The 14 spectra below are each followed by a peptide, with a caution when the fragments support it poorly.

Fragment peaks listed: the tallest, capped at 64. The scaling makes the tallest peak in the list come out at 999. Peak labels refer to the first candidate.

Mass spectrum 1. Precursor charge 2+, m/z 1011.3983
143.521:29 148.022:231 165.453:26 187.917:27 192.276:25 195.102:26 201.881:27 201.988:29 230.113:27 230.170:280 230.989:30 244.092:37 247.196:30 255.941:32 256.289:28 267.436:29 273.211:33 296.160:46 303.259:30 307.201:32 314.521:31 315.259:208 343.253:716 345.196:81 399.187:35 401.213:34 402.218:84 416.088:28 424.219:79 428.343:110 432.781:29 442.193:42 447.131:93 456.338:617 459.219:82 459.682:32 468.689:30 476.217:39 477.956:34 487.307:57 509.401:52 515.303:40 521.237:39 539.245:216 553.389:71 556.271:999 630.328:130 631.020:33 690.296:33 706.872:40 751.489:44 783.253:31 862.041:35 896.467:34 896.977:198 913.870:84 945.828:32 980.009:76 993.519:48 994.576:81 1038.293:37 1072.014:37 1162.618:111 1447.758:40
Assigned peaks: no ion series assigned
Sequence: unassigned

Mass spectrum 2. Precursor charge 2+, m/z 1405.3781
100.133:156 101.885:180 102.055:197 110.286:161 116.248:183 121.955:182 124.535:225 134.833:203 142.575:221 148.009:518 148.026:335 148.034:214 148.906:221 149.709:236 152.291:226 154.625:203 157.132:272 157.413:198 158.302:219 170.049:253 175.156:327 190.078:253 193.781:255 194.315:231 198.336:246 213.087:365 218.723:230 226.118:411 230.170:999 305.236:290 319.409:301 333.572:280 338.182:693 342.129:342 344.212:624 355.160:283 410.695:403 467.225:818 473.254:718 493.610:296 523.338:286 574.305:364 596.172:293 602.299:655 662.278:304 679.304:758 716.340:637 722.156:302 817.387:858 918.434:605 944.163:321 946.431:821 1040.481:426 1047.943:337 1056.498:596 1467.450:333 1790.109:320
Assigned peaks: no ion series assigned
Sequence: no reliable match

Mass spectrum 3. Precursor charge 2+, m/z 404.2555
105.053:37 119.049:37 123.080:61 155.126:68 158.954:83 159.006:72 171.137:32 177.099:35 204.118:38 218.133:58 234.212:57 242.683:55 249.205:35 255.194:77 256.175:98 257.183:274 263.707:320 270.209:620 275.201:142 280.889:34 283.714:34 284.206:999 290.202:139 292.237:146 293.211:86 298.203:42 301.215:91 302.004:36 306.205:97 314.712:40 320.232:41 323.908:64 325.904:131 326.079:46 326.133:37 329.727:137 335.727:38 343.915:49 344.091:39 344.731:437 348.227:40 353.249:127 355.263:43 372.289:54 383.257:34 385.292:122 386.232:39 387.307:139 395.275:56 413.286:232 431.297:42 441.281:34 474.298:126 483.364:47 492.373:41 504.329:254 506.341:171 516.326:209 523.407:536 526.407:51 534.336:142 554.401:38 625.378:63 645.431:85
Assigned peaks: no ion series assigned
Sequence: unknown

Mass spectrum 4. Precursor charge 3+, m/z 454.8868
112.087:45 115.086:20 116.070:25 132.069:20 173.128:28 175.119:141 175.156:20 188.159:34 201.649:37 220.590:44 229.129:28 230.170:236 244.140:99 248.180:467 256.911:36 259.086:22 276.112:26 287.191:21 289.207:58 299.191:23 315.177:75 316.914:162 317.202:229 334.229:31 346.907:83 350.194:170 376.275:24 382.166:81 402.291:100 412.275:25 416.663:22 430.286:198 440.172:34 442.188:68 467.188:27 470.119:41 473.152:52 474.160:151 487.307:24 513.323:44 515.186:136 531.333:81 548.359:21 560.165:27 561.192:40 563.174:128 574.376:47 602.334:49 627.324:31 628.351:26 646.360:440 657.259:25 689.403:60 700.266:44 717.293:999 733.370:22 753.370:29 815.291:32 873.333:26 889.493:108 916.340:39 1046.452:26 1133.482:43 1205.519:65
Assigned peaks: no ion series assigned
Sequence: not identified

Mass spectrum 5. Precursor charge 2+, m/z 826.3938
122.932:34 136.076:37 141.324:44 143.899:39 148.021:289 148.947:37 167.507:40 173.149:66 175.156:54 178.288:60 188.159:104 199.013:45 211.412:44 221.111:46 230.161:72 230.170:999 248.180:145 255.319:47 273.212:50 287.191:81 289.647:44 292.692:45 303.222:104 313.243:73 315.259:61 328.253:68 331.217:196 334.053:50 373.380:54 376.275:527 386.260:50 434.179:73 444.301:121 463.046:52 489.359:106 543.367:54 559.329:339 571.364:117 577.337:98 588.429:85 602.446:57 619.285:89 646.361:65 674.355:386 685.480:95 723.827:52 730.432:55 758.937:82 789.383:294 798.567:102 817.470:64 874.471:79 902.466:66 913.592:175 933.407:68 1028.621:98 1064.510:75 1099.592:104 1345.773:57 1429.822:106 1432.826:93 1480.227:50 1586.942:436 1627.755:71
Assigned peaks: no ion series assigned
Sequence: no reliable match

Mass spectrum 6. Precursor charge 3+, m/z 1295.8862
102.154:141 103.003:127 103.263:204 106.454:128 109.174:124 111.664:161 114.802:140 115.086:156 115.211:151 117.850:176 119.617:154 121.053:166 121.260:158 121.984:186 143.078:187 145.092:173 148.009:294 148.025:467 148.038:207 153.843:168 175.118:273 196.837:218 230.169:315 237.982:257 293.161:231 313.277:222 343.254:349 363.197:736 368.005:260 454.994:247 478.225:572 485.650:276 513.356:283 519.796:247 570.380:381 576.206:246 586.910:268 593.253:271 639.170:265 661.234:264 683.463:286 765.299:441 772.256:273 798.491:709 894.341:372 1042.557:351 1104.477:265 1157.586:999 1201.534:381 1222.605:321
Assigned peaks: no ion series assigned
Sequence: no peptide assigned

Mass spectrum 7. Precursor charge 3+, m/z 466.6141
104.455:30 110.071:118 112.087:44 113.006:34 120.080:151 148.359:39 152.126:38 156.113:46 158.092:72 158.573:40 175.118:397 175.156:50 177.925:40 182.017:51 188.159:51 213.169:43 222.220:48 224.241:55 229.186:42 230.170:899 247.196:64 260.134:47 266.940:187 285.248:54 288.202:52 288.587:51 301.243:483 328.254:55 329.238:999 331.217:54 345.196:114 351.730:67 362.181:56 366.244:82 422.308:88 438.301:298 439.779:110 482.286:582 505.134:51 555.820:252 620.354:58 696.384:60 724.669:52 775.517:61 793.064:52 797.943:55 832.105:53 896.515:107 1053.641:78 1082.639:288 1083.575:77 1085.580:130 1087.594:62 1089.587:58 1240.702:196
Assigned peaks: imm(R-NH3) = 112.09, imm(F) = 120.08, y1-NH3 = 158.09, y1 = 175.12, whole tag = 230.17, y2 = 288.20, b1 = 345.20, b2(2+) = 351.73, b5(2+) = 482.29, b6(2+) = 555.82, y6 = 696.38, y7 = 1053.64
Sequence: [+229.1629]-DK[+229.1629]GFGFIR
Posterior probability: 60%
Also possible: none

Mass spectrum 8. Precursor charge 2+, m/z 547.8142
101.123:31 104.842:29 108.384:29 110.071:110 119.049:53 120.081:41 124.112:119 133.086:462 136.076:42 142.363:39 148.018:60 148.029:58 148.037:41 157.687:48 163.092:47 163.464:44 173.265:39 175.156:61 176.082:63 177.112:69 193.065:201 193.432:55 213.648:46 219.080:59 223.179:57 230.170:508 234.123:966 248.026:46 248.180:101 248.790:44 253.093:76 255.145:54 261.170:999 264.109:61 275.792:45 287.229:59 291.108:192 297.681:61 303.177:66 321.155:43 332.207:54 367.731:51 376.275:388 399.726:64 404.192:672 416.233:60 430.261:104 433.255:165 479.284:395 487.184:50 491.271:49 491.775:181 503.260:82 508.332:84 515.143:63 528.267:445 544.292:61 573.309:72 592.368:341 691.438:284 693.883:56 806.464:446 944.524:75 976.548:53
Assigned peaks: no ion series assigned
Sequence: unknown

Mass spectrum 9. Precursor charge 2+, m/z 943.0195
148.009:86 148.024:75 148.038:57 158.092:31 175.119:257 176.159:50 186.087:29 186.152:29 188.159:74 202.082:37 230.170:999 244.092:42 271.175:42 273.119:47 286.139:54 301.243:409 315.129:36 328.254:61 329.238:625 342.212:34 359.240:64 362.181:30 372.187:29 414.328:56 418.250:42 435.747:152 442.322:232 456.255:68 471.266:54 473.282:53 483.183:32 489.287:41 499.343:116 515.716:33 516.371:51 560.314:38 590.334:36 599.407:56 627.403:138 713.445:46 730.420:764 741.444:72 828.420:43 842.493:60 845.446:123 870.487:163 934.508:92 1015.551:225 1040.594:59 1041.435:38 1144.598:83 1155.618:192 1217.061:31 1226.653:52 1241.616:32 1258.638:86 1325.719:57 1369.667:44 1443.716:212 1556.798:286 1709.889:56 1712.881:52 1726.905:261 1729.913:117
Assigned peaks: no ion series assigned
Sequence: none found

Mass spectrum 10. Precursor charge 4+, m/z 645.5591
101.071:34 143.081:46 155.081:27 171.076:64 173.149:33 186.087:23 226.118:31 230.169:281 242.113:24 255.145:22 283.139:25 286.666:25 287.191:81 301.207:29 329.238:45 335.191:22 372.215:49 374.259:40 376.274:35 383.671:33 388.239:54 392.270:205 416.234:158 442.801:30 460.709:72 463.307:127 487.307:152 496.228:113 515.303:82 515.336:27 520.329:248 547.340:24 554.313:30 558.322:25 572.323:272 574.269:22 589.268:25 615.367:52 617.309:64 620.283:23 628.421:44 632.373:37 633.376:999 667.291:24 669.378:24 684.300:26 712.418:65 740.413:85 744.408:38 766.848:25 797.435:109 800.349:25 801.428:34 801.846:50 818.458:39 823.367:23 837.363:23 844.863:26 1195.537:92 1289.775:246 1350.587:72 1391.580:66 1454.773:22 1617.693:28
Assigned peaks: no ion series assigned
Sequence: no confident match

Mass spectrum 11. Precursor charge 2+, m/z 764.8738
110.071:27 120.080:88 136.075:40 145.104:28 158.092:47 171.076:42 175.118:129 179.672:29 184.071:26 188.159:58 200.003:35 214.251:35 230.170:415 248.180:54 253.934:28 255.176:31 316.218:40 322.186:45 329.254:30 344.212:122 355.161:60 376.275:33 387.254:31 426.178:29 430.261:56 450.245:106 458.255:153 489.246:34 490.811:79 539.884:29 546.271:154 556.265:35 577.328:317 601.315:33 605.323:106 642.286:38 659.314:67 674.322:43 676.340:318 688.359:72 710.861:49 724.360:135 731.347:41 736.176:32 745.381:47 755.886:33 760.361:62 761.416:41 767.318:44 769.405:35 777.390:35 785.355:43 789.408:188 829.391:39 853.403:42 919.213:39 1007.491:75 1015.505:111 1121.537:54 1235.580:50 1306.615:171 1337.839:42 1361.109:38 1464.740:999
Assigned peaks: no ion series assigned
Sequence: unknown

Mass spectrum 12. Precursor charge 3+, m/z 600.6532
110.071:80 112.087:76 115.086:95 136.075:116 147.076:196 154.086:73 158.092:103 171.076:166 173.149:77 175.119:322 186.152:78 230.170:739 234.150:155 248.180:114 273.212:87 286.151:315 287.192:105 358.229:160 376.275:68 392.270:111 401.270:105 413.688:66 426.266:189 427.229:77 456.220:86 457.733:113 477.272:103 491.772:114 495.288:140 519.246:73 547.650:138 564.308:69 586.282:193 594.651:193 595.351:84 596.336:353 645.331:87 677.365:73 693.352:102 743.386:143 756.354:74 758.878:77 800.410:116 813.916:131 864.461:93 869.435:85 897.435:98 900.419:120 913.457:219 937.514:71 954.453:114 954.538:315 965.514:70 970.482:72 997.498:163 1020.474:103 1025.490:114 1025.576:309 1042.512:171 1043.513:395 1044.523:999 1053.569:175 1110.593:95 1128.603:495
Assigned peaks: no ion series assigned
Sequence: unassigned

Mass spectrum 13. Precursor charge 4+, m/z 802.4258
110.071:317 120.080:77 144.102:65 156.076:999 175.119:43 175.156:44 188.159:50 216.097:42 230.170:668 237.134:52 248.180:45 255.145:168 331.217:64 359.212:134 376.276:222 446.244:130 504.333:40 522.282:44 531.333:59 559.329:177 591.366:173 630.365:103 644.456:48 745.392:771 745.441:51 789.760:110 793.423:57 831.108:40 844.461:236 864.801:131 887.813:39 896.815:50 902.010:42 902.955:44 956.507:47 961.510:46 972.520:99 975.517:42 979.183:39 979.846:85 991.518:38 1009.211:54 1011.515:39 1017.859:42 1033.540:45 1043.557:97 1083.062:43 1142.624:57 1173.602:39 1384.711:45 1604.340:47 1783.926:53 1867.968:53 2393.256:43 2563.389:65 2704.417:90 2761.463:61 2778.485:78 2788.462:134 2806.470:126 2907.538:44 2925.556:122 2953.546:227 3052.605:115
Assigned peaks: no ion series assigned
Sequence: unidentified

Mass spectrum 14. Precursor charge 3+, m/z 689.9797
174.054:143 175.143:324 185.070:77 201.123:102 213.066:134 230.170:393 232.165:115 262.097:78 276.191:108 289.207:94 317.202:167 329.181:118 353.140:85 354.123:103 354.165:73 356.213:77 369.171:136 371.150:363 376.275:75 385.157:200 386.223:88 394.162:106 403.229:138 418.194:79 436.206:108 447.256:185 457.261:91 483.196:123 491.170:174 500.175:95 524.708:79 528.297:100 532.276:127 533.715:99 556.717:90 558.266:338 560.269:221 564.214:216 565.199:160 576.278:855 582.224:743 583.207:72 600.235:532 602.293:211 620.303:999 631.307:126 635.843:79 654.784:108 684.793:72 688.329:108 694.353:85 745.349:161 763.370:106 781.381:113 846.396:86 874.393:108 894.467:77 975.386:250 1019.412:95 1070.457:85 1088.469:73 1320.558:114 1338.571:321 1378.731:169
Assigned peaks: no ion series assigned
Sequence: unknown

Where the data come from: organism=Mus musculus. Proteolysis: trypsin. Note that the instrument was Orbitrap Fusion Lumos.